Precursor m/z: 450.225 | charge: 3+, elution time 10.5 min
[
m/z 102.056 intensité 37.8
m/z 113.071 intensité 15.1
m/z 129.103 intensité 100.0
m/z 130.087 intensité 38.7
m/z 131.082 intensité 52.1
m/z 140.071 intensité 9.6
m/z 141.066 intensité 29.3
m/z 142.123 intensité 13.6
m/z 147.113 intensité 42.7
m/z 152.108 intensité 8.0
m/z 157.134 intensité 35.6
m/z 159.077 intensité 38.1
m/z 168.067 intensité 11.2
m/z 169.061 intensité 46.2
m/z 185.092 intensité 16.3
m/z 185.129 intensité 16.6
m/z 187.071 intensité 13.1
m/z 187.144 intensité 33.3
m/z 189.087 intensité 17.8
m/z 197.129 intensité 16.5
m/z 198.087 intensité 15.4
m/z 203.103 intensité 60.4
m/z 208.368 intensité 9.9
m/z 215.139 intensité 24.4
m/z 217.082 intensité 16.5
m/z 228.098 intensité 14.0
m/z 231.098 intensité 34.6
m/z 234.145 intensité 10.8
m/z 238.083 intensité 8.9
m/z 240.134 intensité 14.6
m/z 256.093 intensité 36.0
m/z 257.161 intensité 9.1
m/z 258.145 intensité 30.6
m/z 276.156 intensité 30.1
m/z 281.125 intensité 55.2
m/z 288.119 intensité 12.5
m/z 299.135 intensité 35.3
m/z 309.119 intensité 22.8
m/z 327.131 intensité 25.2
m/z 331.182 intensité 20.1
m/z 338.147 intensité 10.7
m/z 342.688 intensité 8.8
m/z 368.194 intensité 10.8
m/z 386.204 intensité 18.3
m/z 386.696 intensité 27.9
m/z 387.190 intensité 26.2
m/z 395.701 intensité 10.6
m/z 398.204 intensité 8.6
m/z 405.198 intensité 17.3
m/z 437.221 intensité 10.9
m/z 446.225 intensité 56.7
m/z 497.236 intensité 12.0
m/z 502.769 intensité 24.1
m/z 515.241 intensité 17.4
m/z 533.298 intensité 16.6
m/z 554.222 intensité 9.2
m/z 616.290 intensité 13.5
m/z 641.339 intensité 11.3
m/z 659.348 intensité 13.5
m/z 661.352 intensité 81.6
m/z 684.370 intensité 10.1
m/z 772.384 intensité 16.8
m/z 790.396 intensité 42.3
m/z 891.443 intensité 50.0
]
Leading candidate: EGSALTEGAKEEK
Estimated confidence: 99%
Modified residues: none
Elemental formula: C55H93N15O24
Share of listed intensity explained: 69%
Bond coverage: 9 of 12
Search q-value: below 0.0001
Taxon: Felis catus
Precursor neutral mass: 1347.653 Da
Residues whose order the peaks leave open: E1-G2, S3-A4, G8-A9
Peaks accounted for: y1-H2O at 129.103 | y6 at 661.352 | y3^2 at 203.103 | y8^2 at 446.225 | y8 at 891.443 | b2-H2O at 169.061 | y1 at 147.113 | y7 at 790.396 | y1-NH3 at 130.087 | a2 at 159.077 | a1 at 102.056 | b3-H2O at 256.093 | internal AL-CO at 157.134 | internal TE at 231.098 | internal LT-CO at 187.144 | y2-H2O at 258.145 | y2 at 276.156 | y7-H2O^2 at 386.696 | y3-H2O at 387.190 | b4-H2O at 327.131 | internal LT at 215.139 | y9^2 at 502.769 | y6^2 at 331.182 | internal EGAK at 386.204 | y3 at 405.198 | y7-H2O at 772.384 | internal AL at 185.129 | y4 at 533.298 | internal LT-H2O at 197.129 | b2 at 187.071 | internal TEG at 288.119 | y8-H2O^2 at 437.221 | y7^2 at 395.701 | internal GAK at 257.161

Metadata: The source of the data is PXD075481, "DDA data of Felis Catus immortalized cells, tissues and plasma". This one is from Felis catus. Recorded for this sample: material: brain tissue; health: healthy. enzyme=trypsin. The instrument in this experiment was Q Exactive HF; ions were fragmented by HCD.